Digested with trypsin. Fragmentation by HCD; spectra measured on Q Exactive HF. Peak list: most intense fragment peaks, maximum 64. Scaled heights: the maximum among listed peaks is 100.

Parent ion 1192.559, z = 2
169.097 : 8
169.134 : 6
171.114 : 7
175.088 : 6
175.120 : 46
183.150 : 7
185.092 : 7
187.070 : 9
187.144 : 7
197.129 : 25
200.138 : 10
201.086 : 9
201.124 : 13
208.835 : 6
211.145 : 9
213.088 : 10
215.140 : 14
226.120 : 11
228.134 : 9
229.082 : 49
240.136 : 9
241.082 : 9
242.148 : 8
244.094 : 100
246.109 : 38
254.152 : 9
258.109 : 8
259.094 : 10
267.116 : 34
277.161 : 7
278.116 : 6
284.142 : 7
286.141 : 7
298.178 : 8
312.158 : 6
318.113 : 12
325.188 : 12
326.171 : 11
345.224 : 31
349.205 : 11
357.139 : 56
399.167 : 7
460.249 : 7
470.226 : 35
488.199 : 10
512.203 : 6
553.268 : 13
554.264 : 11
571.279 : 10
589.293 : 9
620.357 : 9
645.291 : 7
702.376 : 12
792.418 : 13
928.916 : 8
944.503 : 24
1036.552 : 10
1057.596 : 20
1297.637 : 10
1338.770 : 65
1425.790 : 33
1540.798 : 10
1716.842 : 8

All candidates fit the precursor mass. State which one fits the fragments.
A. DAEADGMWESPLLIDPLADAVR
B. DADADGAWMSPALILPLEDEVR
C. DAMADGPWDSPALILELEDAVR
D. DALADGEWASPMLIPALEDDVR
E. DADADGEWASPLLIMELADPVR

Selected: C, DAMADGPWDSPALILELEDAVR. Totals of matched b and y ions: 4 for A, 2 for B, 12 for C, 2 for D and 2 for E.

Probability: 0.99
Explained peaks: 175.12 y1, 187.07 b2, 244.09 int(ADG), 286.14 int(DAV), 318.11 b3, 345.22 y3, 399.17 int(PWD), 460.25 y4, 571.28 y5-H2O, 589.29 y5, 702.38 y6, 944.50 y8, 1057.60 y9, 1338.77 y12, 1425.79 y13, 1540.80 y14